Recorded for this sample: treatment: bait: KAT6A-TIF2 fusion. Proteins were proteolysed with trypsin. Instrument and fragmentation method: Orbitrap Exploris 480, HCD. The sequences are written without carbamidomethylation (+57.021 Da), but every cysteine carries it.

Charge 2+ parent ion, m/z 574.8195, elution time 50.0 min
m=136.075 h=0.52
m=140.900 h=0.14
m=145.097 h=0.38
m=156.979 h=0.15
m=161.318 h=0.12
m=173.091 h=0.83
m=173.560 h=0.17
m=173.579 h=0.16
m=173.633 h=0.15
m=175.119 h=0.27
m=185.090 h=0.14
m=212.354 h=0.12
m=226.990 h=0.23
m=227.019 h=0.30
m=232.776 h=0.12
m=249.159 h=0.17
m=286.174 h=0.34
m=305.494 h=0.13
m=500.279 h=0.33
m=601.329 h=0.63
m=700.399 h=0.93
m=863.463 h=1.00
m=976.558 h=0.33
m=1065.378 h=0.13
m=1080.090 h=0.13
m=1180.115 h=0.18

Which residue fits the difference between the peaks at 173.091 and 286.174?
Difference 113.083, in line with leucine or isoleucine (L/I) (residue mass 113.084).

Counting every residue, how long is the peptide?
The peptide has 10 residues.

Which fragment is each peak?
{"136.075": "Imm-Y", "145.097": "a2", "173.091": "b2", "175.119": "y1", "286.174": "b3", "500.279": "y4", "601.329": "y5", "700.399": "y6", "863.463": "y7", "976.558": "y8"}

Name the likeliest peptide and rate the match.
- TALYVTPLDR (very high, 99%)

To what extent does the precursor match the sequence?
The calculated m/z equals 574.8191; accordingly, the error equals +0.6 ppm.

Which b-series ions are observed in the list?
b2 and b3.

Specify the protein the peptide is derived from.
CGG triplet repeat-binding protein 1 (CGGBP1, Q9UFW8), residues 17 to 26.